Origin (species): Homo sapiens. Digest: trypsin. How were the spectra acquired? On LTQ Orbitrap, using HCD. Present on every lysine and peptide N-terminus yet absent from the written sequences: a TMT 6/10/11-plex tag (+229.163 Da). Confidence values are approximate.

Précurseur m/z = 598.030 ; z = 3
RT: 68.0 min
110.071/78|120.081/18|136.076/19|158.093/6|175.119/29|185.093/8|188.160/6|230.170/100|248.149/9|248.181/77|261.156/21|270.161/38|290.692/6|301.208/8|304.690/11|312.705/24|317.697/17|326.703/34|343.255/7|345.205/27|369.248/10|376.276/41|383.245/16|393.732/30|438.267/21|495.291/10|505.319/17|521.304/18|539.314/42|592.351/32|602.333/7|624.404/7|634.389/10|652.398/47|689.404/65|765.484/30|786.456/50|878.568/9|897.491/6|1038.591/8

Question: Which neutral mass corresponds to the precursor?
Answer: 1791.068 Da, calculated as (m/z − 1.00728) × 3.

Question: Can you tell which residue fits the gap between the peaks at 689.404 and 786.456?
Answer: Gap: 97.052 | Match: proline (P) | Residue mass: 97.053

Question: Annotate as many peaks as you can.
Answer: 376.28 y1 +K, 505.32 y2 +E, 592.35 y3 +S, 689.40 y4 +P, 345.21 y4++, 786.46 y5 +P, 393.73 y5++, 301.21 b1 +A, 438.27 b2 +H, 539.31 b3 +T, 270.16 b3++, 652.40 b4 +L, 326.70 b4++, 765.48 b5 +I, 383.25 b5++, 878.57 b6 +L, 897.49 y6-NH3, 521.30 b3-H2O, 261.16 b3-H2O++, 634.39 b4-H2O, 317.70 b4-H2O++, 624.40 a4, 185.09 int(PS), 110.07 H immonium, 230.17 tag ion

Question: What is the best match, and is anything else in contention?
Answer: AHTLILQPPSEK
How sure: very strong, 99%

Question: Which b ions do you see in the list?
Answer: b1, b2, b3, b4, b5 and b6.

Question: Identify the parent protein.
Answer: Endoplasmic reticulum transmembrane helix translocase (ATP13A1, Q9HD20), residues 767 to 778.

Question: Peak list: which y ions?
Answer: y1, y2, y3, y4 and y5.

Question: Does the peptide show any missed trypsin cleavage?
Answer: Zero missed sites.